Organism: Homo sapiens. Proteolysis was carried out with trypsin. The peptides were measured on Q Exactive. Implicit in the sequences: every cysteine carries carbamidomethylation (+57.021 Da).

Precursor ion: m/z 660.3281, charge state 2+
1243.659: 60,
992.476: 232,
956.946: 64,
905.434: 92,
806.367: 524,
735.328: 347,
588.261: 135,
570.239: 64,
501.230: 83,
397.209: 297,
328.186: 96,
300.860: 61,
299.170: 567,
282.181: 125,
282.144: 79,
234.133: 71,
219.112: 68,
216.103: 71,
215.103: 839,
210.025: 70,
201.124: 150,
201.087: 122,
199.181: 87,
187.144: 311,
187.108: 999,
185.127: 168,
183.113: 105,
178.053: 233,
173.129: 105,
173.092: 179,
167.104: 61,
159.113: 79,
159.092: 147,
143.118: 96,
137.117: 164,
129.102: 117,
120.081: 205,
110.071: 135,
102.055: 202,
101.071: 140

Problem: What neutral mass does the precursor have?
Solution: The m/z less the proton mass (1.00728), all multiplied by 2, is 1318.642 Da.

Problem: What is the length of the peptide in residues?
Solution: Number of residues: 12.

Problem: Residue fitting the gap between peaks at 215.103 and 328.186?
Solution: The match is leucine or isoleucine (L/I): gap 113.083, residue mass 113.084.

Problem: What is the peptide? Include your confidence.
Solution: DVLSVAFSSDNR[+10.0083]
Match probability: 0.99

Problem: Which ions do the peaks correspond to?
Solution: 120.08 (imm. F), 173.13 (int LS-CO), 183.11 (int LS-H2O), 185.13 (y1), 187.11 (a2), 201.12 (int LS), 215.10 (b2), 219.11 (int AF), 282.14 (y2-NH3), 299.17 (y2), 328.19 (b3), 397.21 (b4-H2O), 501.23 (y4), 588.26 (y5), 735.33 (y6), 806.37 (y7), 905.43 (y8), 992.48 (y9)

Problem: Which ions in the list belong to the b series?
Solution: b2 and b3.

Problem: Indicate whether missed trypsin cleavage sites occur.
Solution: Missed cleavages: none.